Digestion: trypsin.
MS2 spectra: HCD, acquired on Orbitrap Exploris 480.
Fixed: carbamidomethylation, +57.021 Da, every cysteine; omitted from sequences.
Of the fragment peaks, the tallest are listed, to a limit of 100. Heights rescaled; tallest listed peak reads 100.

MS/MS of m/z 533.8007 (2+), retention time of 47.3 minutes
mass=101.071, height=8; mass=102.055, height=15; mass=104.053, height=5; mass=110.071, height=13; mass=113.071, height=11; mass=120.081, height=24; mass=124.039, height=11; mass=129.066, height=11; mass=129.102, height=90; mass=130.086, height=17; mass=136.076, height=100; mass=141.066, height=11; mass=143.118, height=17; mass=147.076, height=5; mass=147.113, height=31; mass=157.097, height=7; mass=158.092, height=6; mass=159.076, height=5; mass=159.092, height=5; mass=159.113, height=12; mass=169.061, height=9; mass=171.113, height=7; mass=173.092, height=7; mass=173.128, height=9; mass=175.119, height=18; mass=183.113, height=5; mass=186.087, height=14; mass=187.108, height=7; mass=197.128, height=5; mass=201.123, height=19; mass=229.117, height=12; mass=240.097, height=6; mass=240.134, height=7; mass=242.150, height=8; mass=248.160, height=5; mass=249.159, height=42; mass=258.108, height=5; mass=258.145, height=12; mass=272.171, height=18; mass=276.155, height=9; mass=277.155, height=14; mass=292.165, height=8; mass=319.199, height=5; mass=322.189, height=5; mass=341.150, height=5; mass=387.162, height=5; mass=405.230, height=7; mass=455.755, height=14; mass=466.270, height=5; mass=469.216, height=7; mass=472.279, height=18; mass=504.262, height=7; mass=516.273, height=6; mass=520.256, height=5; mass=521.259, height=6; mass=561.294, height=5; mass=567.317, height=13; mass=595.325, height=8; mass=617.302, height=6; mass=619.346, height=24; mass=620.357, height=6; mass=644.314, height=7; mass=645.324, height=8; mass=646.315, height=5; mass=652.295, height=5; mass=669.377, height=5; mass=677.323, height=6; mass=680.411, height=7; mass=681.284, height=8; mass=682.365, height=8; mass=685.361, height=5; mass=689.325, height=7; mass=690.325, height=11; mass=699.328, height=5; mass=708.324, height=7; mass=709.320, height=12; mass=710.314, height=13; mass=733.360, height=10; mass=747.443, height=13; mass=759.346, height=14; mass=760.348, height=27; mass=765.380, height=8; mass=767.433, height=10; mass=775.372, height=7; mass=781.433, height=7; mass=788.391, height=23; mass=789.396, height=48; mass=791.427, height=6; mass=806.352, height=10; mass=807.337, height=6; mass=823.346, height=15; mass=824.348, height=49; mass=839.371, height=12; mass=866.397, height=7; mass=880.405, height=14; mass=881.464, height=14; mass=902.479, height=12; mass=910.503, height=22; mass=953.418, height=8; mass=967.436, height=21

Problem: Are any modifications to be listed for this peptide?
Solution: No modification to report.

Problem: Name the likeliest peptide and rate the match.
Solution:
  GVYKFPVEK 99%

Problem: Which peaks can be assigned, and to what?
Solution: 147.113 -> y1 +K; 276.155 -> y2 +E; 472.279 -> y4 +PV; 619.346 -> y5 +F; 747.443 -> y6 +K; 910.503 -> y7 +Y; 455.755 -> y7++; 157.097 -> b2 +GV; 595.325 -> b5 +YKF; 130.086 -> y1-NH3; 258.145 -> y2-H2O; 902.479 -> b8-H2O; 129.102 -> a2; 292.165 -> a3; 102.055 -> imm E; 120.081 -> imm F; 136.076 -> imm Y